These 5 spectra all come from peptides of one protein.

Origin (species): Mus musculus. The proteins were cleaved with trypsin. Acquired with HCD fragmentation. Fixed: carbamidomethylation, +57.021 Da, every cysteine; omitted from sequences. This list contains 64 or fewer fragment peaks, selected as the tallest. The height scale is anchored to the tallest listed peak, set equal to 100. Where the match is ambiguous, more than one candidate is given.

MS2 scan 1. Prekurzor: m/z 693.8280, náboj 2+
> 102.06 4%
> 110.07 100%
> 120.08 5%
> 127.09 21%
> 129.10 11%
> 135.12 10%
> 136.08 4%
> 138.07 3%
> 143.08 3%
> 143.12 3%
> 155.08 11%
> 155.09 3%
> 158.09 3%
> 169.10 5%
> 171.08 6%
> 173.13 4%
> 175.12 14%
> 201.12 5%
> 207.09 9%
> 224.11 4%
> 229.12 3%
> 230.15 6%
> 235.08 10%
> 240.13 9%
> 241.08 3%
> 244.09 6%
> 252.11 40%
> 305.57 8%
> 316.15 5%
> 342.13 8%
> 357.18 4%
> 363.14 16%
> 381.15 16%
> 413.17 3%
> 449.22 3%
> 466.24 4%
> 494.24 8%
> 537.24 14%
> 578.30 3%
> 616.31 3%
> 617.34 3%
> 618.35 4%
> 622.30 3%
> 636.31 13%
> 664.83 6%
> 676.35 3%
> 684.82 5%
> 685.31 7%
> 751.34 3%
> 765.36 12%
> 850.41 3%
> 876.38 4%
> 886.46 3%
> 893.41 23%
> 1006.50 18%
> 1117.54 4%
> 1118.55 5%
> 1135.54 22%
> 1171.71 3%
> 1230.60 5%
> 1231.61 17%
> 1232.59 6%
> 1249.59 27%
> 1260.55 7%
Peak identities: 175.12: y1+ +R, 537.24: y5+, 636.31: y6+ +V, 765.36: y7+ +E, 893.41: y8+ +Q, 1006.50: y9+ +I, 1135.54: y10+ +E, 1249.59: y11+ +N, 252.11: b2+ +HN, 381.15: b3+ +E, 494.24: b4+ +I, 622.30: b5+ +Q, 751.34: b6+ +E, 850.41: b7+ +V, 158.09: y1-NH3+, 876.38: y8-NH3+, 1117.54: y10-H2O+, 235.08: b2-NH3+, 363.14: b3-H2O+, 224.11: a2+, 466.24: a4+, 684.82: precursor-H2O++, 685.31: precursor-NH3++, 201.12: internal-EV-CO, 229.12: internal-EV, 244.09: internal-NE, 357.18: internal-NEI, 102.06: Imm-E, 110.07: Imm-H, 1118.55: y10-H2O+ M+1
Ranked matches:
#1 HNEIQEVGSSMR (prob. 99%)

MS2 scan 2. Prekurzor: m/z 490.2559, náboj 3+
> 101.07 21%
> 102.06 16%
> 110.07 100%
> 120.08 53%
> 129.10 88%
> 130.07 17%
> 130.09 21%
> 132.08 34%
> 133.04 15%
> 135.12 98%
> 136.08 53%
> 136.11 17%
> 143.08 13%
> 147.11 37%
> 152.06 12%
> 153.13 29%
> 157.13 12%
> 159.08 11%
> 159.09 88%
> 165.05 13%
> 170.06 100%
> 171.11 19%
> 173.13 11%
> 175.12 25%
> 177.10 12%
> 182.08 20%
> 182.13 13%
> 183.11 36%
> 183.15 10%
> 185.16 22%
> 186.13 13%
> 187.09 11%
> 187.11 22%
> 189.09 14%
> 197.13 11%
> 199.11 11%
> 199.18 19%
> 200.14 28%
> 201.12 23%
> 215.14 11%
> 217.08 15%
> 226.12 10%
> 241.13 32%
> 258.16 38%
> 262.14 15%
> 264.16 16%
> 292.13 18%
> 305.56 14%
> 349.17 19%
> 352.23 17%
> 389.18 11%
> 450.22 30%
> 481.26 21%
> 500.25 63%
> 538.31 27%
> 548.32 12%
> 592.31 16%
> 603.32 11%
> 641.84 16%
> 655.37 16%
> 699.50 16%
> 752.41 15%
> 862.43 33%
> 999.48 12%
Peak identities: 147.11: y1+ +K, 262.14: y2+ +D, 349.17: y3+ +S, 450.22: y4+ +T, 862.43: y8+, 999.48: y9+ +H, 500.25: y9++, 592.31: y11++ +AL, 641.84: y12++ +V, 129.10: y1-H2O+, 130.09: y1-NH3+, 258.16: a2+, 101.07: Imm-Q, 110.07: Imm-H, 159.09: Imm-W
Ranked matches:
#1 WVALHGNQITSDK (prob. 99%)

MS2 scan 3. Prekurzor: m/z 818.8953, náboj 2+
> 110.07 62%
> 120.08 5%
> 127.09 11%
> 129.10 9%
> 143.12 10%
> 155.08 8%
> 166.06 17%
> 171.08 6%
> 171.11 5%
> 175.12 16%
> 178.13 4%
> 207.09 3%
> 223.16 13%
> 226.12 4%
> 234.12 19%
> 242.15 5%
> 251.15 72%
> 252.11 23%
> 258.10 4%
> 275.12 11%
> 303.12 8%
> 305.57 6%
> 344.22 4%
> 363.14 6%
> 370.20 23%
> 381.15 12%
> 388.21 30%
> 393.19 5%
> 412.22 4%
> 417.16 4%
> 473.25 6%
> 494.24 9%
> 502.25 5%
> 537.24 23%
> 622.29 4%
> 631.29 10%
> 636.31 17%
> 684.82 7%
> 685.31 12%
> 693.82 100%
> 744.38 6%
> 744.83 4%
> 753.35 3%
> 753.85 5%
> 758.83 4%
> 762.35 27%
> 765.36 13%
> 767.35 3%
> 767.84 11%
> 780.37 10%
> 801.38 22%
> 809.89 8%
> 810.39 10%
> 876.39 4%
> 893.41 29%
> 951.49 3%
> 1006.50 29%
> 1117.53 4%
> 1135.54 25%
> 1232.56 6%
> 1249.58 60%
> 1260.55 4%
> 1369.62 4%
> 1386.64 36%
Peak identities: 175.12: y1+ +R, 393.19: y3+ +SM, 537.24: y5+ +GS, 636.31: y6+ +V, 765.36: y7+ +E, 893.41: y8+ +Q, 1006.50: y9+ +I, 1135.54: y10+ +E, 1249.58: y11+ +N, 1386.64: y12+ +H, 693.82: y12++, 762.35: y13++ +H, 251.15: b2+ +LH, 388.21: b3+ +H, 502.25: b4+ +N, 631.29: b5+ +E, 744.38: b6+ +I, 876.39: y8-NH3+, 1117.53: y10-H2O+, 1232.56: y11-NH3+, 1369.62: y12-NH3+, 684.82: y12-H2O++, 685.31: y12-NH3++, 753.35: y13-H2O++, 753.85: y13-NH3++, 370.20: b3-H2O+, 223.16: a2+, 809.89: precursor-H2O++, 810.39: precursor-NH3++, 242.15: internal-IQ, 252.11: internal-HN, 275.12: internal-HH, 363.14: internal-HNE-H2O, 381.15: internal-HNE, 494.24: internal-HNEI, 110.07: Imm-H
Ranked matches:
#1 LHHNEIQEVGSSMR (prob. 99%)

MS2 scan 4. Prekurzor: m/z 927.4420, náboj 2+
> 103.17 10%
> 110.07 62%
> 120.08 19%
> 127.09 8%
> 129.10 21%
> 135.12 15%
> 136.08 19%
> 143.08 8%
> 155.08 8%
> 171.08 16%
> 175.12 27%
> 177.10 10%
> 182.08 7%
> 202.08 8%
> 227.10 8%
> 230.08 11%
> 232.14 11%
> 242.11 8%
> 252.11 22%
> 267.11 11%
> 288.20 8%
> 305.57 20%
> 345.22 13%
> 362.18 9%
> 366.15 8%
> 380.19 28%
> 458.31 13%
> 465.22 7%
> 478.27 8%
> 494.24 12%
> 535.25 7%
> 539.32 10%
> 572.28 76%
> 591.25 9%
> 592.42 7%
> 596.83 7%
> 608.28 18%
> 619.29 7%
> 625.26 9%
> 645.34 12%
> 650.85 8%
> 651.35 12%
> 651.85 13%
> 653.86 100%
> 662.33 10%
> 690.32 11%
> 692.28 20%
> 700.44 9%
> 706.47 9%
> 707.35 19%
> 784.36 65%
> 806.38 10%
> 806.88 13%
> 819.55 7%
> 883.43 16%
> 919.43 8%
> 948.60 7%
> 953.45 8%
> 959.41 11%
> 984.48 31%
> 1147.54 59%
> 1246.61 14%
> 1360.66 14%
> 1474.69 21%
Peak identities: 175.12: y1+ +R, 572.28: y4+ +SYF, 784.36: y6+ +PD, 883.43: y7+ +V, 984.48: y8+ +T, 1147.54: y9+ +Y, 1246.61: y10+ +V, 1360.66: y11+ +N, 1474.69: y12+ +N, 806.38: y13++ +H, 380.19: b3+ +LEH, 494.24: b4+ +N, 608.28: b5+ +N, 707.35: b6+ +V, 362.18: b3-H2O+, 591.25: b5-NH3+, 690.32: b6-NH3+, 953.45: b8-H2O+, 252.11: internal-HN, 267.11: internal-EH, 366.15: internal-HNN, 465.22: internal-HNNV, 110.07: Imm-H, 120.08: Imm-F, 136.08: Imm-Y, 806.88: y13++ M+1
Ranked matches:
#1 LEHNNVYTVPDSYFR (prob. 99%)

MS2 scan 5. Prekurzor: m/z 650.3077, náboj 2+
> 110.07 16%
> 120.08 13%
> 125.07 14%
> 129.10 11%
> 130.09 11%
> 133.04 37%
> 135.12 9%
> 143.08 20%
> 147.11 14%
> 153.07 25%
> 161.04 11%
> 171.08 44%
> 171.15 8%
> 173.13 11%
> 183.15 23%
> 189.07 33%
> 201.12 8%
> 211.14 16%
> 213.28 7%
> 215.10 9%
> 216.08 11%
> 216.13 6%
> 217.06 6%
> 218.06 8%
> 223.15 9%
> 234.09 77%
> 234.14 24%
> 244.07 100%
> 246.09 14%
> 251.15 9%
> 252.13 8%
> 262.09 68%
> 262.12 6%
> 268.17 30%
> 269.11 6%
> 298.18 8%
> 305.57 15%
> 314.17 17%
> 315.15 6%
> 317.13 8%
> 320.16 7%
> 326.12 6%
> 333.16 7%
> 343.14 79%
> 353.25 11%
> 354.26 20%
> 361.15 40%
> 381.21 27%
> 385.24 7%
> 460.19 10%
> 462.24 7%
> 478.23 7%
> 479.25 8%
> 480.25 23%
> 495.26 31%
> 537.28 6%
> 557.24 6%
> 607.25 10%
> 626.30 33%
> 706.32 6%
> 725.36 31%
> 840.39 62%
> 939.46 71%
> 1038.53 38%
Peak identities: 147.11: y1+ +K, 234.14: y2+ +S, 381.21: y3+ +F, 495.26: y4+ +N, 626.30: y5+ +M, 725.36: y6+ +V, 840.39: y7+ +D, 939.46: y8+ +V, 1038.53: y9+ +V, 262.09: b2+ +CT, 361.15: b3+ +V, 129.10: y1-H2O+, 130.09: y1-NH3+, 216.13: y2-H2O+, 478.23: y4-NH3+, 244.07: b2-H2O+, 343.14: b3-H2O+, 557.24: b5-H2O+, 133.04: a1+, 234.09: a2+, 333.16: a3+, 173.13: internal-TV-CO, 201.12: internal-TV, 215.10: internal-VD, 246.09: internal-MN, 262.12: internal-NF, 314.17: internal-VVD, 460.19: internal-DVMN, 120.08: Imm-F
Ranked matches:
#1 CTVVDVMNFSK (prob. 99%)

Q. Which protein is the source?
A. Fibromodulin (Fmod, P50608).

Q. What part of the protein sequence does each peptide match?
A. WVALHGNQITSDK (133-145), LHHNEIQEVGSSMR (207-220), HNEIQEVGSSMR (209-220), LEHNNVYTVPDSYFR (251-265), CTVVDVMNFSK (334-344).

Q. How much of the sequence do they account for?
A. The protein has 376 residues and they cover 53 of them (14%).